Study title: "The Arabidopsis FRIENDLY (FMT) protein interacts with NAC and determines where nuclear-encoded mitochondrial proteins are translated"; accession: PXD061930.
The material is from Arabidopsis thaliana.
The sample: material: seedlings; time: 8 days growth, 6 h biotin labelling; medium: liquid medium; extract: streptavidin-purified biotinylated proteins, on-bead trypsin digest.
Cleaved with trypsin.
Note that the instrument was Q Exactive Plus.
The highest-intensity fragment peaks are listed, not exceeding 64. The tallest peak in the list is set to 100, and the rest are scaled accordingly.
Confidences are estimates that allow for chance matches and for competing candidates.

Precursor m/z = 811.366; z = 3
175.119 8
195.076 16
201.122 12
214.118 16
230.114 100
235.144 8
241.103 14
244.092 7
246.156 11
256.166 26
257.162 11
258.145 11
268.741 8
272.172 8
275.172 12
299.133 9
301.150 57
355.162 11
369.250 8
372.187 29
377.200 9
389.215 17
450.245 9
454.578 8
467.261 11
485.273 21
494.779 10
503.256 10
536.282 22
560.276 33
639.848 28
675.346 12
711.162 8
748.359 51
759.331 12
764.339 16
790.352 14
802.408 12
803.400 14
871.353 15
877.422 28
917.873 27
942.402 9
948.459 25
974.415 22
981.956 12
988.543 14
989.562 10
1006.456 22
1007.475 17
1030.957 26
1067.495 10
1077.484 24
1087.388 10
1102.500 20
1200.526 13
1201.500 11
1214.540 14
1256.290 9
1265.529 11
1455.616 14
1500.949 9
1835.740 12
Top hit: TQAALISDDDTSHAEEPDFNQK
How sure: 99%
Formula: C101H154N28O42; Explained intensity: 52%; Bond coverage: 13 of 21; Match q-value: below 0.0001; Stretches of unproven order: T1-Q2, S7-D9, D10-S12, P17-D18, Q21-K22
Annotated peaks:
mz,ion
201.122,internal IS
230.114,b2
256.166,internal AAL
257.162,y2-H2O
258.145,y2-NH3
275.172,y2
301.150,b3
355.162,b4-NH3
369.250,internal AALI
372.187,b4
389.215,y3
467.261,b5-H2O
485.273,b5
536.282,y4
748.359,y6
759.331,y13^2+
917.873,y16^2+
974.415,y17^2+
1006.456,y8
1030.957,y18^2+
1077.484,y9
1200.526,b12-H2O
1214.540,y10